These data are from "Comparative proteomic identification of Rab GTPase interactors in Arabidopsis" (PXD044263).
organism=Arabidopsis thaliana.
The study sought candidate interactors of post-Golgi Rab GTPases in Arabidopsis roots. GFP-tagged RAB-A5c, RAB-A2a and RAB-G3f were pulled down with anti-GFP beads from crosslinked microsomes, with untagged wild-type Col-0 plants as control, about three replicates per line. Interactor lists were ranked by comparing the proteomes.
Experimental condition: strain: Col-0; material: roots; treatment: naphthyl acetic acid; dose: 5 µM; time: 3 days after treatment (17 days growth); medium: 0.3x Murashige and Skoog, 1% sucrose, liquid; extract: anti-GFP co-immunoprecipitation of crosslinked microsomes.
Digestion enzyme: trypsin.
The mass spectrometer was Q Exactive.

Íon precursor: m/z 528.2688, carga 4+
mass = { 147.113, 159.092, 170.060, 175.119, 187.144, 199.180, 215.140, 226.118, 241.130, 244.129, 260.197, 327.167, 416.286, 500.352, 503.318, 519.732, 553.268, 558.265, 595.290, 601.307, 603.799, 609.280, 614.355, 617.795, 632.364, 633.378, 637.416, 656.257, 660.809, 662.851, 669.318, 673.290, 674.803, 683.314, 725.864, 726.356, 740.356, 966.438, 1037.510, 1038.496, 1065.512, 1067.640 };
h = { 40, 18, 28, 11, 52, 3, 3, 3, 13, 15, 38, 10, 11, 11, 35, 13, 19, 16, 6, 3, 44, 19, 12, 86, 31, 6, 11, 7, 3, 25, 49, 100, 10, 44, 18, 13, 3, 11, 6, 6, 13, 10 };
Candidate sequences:
1. TREGNDLYREMIESGVIK | 0.99
Modified residues: none
Chemical formula: C89H148N26O31S
Monoisotopic mass: 2109.0525 Da
Error: -3.0 ppm
Cleavages seen: 11 of 17
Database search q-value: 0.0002
Precursor neutral mass: 2109.046 Da
Order taken from the database: T1-N5, Y8-R9, G15-V16
Fragment matches: 673.290 = b6; 617.795 = b10++; 683.314 = b11++; 147.113 = y1; 260.197 = y2; 503.318 = y5; 632.364 = y6; 662.851 = y11++; 553.268 = b9++; 609.280 = b10-NH3++; 558.265 = b5; 244.129 = internal-SGV; 241.130 = b2-NH3; 614.355 = y6-H2O; 416.286 = y4; 674.803 = b11-NH3++; 656.257 = b6-NH3; 226.118 = internal-SGV-H2O